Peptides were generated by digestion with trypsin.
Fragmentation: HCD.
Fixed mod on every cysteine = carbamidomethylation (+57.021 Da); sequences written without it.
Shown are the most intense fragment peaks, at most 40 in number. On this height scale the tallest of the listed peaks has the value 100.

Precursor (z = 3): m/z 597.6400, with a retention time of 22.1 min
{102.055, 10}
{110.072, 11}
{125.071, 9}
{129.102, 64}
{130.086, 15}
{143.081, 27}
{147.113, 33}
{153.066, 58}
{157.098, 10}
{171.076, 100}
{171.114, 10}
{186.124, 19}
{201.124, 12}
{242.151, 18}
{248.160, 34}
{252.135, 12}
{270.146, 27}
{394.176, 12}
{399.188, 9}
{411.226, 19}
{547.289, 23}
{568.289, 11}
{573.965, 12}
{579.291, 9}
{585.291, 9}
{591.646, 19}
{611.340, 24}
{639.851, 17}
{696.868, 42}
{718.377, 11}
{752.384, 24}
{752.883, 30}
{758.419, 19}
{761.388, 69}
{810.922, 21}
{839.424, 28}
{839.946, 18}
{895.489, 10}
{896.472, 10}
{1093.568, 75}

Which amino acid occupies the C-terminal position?
Lysine, K.

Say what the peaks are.
147.11: y1, 248.16: y2, 411.23: y3, 611.34: y5, 1093.57: y9, 547.29: y9^2, 639.85: y11^2, 696.87: y12^2, 761.39: y13^2, 810.92: y14^2, 839.42: y15^2, 171.08: b2, 270.15: b3, 399.19: b4, 129.10: y1-H2O, 130.09: y1-NH3, 752.38: y13-H2O^2, 752.88: y13-NH3^2, 153.07: b2-H2O, 252.14: b3-H2O, 143.08: a2, 242.15: a3, 157.10: internal GV, 186.12: internal GK, 201.12: internal TV, 102.06: imm(E), 110.07: imm(H)

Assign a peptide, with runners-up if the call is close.
* (+42.01)-AGVENGKPTHFTVYTK, 99%

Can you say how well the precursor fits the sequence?
A theoretical m/z of 597.6406 puts the error at -1.0 ppm.